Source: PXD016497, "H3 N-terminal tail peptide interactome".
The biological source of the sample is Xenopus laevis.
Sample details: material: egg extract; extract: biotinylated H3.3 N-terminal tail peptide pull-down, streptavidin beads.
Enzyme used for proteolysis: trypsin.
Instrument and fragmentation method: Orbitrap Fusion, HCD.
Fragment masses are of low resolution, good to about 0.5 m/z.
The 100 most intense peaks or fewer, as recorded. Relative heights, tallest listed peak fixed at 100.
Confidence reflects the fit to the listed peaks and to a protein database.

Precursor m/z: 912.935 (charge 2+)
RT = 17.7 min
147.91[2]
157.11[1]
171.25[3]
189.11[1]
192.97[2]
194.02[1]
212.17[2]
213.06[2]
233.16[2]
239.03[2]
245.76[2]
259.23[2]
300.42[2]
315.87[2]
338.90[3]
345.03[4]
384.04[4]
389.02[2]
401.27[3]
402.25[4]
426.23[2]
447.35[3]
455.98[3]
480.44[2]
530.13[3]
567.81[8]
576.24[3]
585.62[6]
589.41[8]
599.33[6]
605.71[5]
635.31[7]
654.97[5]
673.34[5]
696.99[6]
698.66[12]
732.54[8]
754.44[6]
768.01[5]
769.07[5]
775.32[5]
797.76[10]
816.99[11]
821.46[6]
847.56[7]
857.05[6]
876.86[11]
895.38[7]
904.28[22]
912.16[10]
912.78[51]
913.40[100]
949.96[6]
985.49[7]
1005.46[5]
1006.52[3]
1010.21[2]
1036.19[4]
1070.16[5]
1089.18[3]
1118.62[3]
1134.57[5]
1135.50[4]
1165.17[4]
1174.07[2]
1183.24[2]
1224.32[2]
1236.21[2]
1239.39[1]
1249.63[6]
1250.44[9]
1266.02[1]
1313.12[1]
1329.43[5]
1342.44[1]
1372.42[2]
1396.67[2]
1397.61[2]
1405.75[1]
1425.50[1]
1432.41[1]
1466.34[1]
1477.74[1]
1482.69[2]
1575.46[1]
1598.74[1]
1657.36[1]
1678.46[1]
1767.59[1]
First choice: LGEEFDEETADGRKTK 99%
Mods: none
Elemental formula: C76H121N21O31
Calculated mass: 1823.8537 Da
Bond coverage: 9 of 15
Observed mass: 1823.855 Da
Annotated peaks: 171.25: b2; 300.42: b3; 401.27: a4; 567.81: y10++; 576.24: b5; 589.41: y5; 673.34: b6-H2O; 698.66: y12++; 775.32: y7; 847.56: y15-H2O++; 876.86: y8; 904.28: prec-H2O++; 1005.46: y9; 1006.52: y9 13C; 1134.57: y10; 1135.50: y10 13C; 1249.63: y11; 1396.67: y12; 1432.41: b13-NH3